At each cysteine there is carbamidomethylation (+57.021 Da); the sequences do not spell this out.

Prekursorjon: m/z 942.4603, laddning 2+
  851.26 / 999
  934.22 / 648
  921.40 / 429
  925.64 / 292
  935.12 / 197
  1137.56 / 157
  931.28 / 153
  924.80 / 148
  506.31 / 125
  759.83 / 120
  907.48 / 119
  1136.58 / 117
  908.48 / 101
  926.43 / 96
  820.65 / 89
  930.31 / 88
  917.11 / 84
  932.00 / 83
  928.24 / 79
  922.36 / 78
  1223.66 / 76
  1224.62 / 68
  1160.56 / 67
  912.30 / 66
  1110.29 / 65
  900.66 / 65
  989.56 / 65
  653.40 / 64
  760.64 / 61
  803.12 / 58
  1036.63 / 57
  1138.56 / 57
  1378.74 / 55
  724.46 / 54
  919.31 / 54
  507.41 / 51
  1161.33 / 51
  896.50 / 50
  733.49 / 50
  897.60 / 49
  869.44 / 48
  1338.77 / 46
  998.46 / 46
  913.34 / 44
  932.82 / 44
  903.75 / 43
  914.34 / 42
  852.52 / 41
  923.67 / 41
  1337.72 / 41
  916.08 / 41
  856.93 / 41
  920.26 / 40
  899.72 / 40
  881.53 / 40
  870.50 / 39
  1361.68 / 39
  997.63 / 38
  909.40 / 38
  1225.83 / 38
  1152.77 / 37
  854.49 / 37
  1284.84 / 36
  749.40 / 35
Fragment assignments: 506.31 (y(4)), 653.40 (y(5)), 724.46 (y(6)), 1136.58 (y(9)), 1223.66 (y(10)), 1337.72 (y(11)), 1160.56 (b(9)), 1378.74 (b(11)), 1361.68 (b(11)-17), 507.41 (y(4)+i), 1224.62 (y(10)+i)
Best match: (carb)-KFDLNSPWEAFPAYR
Est. probability: 30%
Runners-up: K(carb)FDLNSPWEAFPAYR, 10%
Localization is not certain.
Precursor neutral mass: 1882.906 Da

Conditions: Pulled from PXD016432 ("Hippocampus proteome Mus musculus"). The sample was taken from Mus musculus. The study tested whether faecal microbiota transplant from aged donor mice into antibiotic-treated young adult recipients alters the hippocampus, comparing recipients of aged-donor and age-matched adult-donor microbiota. Label-free quantitative proteomics was applied to recipient hippocampus tissue. The proteins underwent trypsin digestion. The instrument in this experiment was Orbitrap Fusion ETD; ions were fragmented by CID. Fragments were measured at unit resolution, so match them within 0.5 m/z.